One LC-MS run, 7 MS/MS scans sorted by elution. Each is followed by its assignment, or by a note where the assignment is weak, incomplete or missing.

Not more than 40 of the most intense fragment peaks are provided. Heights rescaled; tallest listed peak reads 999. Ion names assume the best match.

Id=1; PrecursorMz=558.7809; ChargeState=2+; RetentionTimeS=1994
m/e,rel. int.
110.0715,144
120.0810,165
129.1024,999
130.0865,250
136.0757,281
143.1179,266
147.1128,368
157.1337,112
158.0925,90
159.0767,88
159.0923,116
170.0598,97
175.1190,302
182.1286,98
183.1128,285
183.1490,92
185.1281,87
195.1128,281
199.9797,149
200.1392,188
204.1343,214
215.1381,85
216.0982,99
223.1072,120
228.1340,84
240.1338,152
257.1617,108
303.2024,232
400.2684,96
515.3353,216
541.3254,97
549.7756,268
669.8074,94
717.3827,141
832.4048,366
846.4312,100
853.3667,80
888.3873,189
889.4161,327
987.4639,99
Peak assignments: y1 +K = 147.1128, y3 +GV = 303.2024, y6 +DE[Carbamidomethyl]I = 717.3827, y7 +D = 832.4048, b2 +QV = 228.1340, y1-H2O = 129.1024, y1-NH3 = 130.0865, b8-H2O = 853.3667, a2 = 200.1392, a3 = 257.1617, p-H2O²⁺ = 549.7756
ID: QVGDDE[Carbamidomethyl]IGVK
Certainty: 35%
Could also be: QVGDD[Carbamidomethyl]EIGVK 30%; something unlisted 35%
Localization is not certain.

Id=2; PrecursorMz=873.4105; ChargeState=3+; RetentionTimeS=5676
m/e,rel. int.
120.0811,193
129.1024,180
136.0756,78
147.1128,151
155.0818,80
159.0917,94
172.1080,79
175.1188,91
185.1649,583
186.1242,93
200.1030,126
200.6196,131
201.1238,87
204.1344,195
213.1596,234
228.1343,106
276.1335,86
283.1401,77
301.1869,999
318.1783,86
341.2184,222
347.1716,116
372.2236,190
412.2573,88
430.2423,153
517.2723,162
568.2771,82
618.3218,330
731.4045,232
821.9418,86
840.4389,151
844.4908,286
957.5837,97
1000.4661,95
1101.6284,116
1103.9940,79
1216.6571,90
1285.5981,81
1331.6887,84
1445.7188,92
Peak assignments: y1 +K = 147.1128, y2 +G = 204.1344, y3 +P = 301.1869, y4 +A = 372.2236, y8 = 840.4389, y9 +C[Carbamidomethyl] = 1000.4661, y12 +GEV = 1285.5981, b2 +LV = 213.1596, b3 +Q = 341.2184, b4 +A = 412.2573, y1-H2O = 129.1024, y2-H2O = 186.1242, a2 = 185.1649, int PG = 155.0818, int QA-CO = 172.1080, int QA = 200.1030, int VQ = 228.1343, int FQ = 276.1335, int PAN = 283.1401, int QAF = 347.1716, imm. F = 120.0811, imm. Y = 136.0756, imm. W = 159.0917
ID: LVQAFQYTDEHGEVC[Carbamidomethyl]PANWAPGK as its M+1 isotope
Certainty: 90%

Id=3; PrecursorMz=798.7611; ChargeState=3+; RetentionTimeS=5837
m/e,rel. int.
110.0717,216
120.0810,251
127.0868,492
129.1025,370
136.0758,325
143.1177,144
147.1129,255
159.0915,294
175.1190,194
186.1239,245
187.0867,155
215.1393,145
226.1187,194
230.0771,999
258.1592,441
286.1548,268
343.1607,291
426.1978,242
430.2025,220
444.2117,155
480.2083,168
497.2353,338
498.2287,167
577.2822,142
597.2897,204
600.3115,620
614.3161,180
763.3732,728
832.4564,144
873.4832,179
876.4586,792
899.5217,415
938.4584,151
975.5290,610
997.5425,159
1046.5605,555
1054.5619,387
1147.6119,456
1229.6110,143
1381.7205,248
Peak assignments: y1 +K = 147.1129, y8 = 899.5217, y15²⁺ = 873.4832, y17²⁺ +TF = 997.5425, y18²⁺ +N = 1054.5619, y19²⁺ +W = 1147.6119, b2 +VW = 286.1548, b9²⁺ = 577.2822, y1-H2O = 129.1025, a2 = 258.1592, imm. H = 110.0717, imm. F = 120.0810, imm. W = 159.0915
ID: VWNTFHRPDLVEPALQETLK as its M+1 isotope
Certainty: 90%

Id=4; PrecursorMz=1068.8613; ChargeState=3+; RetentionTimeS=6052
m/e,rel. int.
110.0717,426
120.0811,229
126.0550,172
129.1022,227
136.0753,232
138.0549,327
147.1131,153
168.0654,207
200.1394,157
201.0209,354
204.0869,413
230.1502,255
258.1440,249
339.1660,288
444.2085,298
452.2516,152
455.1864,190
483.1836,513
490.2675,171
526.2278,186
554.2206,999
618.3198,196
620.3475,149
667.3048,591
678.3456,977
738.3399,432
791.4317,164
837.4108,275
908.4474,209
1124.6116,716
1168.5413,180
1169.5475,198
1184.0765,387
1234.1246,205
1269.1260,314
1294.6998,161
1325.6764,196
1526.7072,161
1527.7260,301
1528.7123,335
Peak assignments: y1 +K = 147.1131, y6 = 678.3456, y7 +L = 791.4317, y10 +PVH = 1124.6116, y21²⁺ = 1184.0765, y23²⁺ +AV = 1269.1260, y24²⁺ +I = 1325.6764, b4 = 483.1836, b5 +A = 554.2206, b6 +I = 667.3048, b7 +A = 738.3399, b8 +V = 837.4108, b9 +A = 908.4474, y1-H2O = 129.1022, y2-H2O = 200.1394, a4 = 455.1864, a5 = 526.2278, imm. H = 110.0717, imm. F = 120.0811, imm. Y = 136.0753
ID: DTEHAIAVAYVAEC[Carbamidomethyl]NQHGIPVHLPSEFAK as its M+1 isotope
Certainty: 90%

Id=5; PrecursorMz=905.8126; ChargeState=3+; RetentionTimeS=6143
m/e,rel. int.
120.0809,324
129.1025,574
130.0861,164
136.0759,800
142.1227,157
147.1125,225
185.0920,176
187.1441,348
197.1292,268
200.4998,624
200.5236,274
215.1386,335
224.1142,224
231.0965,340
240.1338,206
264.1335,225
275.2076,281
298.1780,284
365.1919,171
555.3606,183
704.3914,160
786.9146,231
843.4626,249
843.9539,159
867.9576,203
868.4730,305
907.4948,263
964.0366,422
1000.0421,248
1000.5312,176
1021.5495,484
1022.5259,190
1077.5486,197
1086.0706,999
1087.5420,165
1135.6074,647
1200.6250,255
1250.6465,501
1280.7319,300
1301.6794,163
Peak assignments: y1 +K = 147.1125, y2 +K = 275.2076, y7 = 704.3914, y15²⁺ = 786.9146, y16²⁺ +I = 843.4626, y17²⁺ +Q = 907.4948, y18²⁺ +L = 964.0366, y19²⁺ +D = 1021.5495, y20²⁺ +E = 1086.0706, y21²⁺ +V = 1135.6074, y23²⁺ +TE = 1250.6465, b2 +LT = 215.1386, y1-H2O = 129.1025, y1-NH3 = 130.0861, y20-NH3²⁺ = 1077.5486, b2-H2O = 197.1292, b3-H2O = 298.1780, a2 = 187.1441, int TE = 231.0965
ID: LTTEVEDLQIEVDRANAIASAAEKK as its M+1 isotope
Certainty: 90%

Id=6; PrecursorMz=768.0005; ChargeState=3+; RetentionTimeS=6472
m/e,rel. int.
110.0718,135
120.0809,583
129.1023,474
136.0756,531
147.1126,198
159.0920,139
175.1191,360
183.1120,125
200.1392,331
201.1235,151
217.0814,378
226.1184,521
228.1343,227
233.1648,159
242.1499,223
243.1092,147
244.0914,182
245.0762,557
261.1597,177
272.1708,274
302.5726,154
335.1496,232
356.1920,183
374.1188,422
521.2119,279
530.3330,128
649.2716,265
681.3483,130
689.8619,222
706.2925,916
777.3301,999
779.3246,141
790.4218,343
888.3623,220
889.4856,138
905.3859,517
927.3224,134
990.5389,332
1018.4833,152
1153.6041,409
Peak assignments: y1 +R = 175.1191, y2 +C[Carbamidomethyl] = 335.1496, y4 +GE = 521.2119, y6 +GA = 649.2716, y7 +G = 706.2925, y8 +A = 777.3301, y9 +Q = 905.3859, b2 +DE = 245.0762, b3 +E = 374.1188, y9-NH3 = 888.3623, a2 = 217.0814, int NL-CO = 200.1392, int NL = 228.1343, int FL-CO = 233.1648, int LQ = 242.1499, int QN = 243.1092, int DQ = 244.0914, int FL = 261.1597, int LQN = 356.1920, imm. F = 120.0809, imm. Y = 136.0756
ID: DEEYDQFLQNLQAGGAGEC[Carbamidomethyl]R as its M+2 isotope
Certainty: 80%
Could also be: DEEYDQFLQN[Deamidated]LQAGGAGEC[Carbamidomethyl]R as its M+1 isotope 15%
Either deamidation, or the instrument picked a heavier isotope.

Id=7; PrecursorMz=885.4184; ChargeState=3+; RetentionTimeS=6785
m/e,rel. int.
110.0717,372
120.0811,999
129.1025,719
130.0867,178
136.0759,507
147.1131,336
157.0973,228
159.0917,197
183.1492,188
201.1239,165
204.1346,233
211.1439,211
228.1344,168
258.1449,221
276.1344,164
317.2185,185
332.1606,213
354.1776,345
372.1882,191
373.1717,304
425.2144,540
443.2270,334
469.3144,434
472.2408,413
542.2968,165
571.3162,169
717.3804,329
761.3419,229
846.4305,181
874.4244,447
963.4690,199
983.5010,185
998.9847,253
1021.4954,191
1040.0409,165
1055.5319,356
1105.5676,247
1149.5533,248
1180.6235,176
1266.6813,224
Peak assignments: y1 +K = 147.1131, y2 +G = 204.1346, y3 +L = 317.2185, y7 = 717.3804, b4 = 373.1717, b5 +V = 472.2408, y1-H2O = 129.1025, y1-NH3 = 130.0867, int TGV = 258.1449, imm. F = 120.0811
ID: VDTGVVPLFGSEDEC[Carbamidomethyl]TTQGLDDLGK as its M+2 isotope
Certainty: 85%
Could also be: something unlisted 15%

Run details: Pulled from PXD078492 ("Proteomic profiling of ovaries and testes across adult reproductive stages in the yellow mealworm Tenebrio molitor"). Sample source (organism): Tenebrio molitor. Recorded for this sample: material: ovary; time: 1 days post-eclosion. The sample was digested using trypsin. Data were collected with HCD fragmentation on Q Exactive HF.